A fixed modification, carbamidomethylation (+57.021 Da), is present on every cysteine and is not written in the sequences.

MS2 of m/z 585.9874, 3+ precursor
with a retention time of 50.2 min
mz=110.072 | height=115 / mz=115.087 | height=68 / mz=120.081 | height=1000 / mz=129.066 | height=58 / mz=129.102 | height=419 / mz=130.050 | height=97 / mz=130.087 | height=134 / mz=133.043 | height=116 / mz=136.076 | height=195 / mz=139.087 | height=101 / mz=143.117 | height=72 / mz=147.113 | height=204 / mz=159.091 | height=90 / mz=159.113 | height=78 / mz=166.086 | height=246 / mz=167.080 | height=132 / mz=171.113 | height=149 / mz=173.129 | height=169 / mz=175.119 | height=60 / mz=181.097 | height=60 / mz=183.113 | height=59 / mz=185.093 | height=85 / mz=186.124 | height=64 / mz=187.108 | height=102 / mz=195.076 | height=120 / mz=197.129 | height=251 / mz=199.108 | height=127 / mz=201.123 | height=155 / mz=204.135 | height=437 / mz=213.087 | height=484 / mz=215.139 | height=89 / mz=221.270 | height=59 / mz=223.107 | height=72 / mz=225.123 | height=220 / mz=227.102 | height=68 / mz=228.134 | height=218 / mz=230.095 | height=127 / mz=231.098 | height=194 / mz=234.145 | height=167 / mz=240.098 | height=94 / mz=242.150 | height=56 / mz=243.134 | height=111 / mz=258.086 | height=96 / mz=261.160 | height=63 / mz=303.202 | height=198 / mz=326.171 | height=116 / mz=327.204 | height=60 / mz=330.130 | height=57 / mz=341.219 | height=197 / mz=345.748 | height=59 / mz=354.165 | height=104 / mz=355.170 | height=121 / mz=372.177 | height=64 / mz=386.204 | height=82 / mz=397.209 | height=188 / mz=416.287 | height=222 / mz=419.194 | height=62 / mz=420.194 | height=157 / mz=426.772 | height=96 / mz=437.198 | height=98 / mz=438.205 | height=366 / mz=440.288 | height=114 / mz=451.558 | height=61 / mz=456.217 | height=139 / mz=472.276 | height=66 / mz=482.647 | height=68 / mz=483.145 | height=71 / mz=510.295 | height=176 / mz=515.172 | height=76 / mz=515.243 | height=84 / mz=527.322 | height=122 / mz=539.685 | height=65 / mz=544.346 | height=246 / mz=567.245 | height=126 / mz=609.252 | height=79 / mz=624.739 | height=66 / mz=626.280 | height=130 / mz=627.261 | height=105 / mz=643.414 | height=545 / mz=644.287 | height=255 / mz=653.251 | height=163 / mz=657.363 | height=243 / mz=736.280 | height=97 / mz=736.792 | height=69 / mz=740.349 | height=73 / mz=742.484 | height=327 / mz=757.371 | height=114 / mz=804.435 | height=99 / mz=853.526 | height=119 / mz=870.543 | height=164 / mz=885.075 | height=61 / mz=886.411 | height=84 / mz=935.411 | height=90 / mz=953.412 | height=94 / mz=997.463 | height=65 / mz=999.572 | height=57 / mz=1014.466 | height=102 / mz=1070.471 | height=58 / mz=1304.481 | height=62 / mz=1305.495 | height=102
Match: LSNAEELEQVVQLVGK
Confidence: almost certain
Could also be: none found
Mods: none; Molecular formula: C76H130N20O27; Share of listed intensity explained: 38%; Backbone bonds with an ion: 13 of 15; Protein match: V-type proton ATPase catalytic subunit A (VMA1, P17255); Residues: 944-959; Termini: one end was not made by the enzyme; Order not fixed by the main ion series: L1-S2, N3-A4
Fragment ions:
y1	147.11
y2	204.14
y3	303.20
y4	416.29
y5	544.35
y6	643.41
y7	742.48
y8	870.54
y9	999.57
b2	201.12
b4	386.20
b5	515.24
b6	644.29
b7	757.37
b8	886.41
b9	1014.47
y1-H2O	129.10
y1-NH3	130.09
y2-H2O	186.12
y2-NH3	187.11
y5-NH3	527.32
y8-NH3	853.53
b2-H2O	183.11
b6-H2O	626.28
b6-NH3	627.26
b7-NH3	740.35
b9-NH3	997.46
a2	173.13
int(QVV)	327.20
int(AEE)	330.13
int(VQL)	341.22
int(EEL-H2O)	354.17
int(EEL)	372.18
int(VVQL)	440.29

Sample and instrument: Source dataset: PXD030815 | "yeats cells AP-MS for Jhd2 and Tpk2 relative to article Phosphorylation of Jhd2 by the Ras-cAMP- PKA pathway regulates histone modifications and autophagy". This one is from Saccharomyces cerevisiae. Conditions of this sample: material: affinity-purified protein complexes from cell lysate; medium: YPD rich medium; time: grown to OD600 1.0; extract: anti-FLAG or IgG bead affinity purification, on-bead trypsin digest. Digestion was done with trypsin. How were the spectra acquired? On Q Exactive HF, using HCD.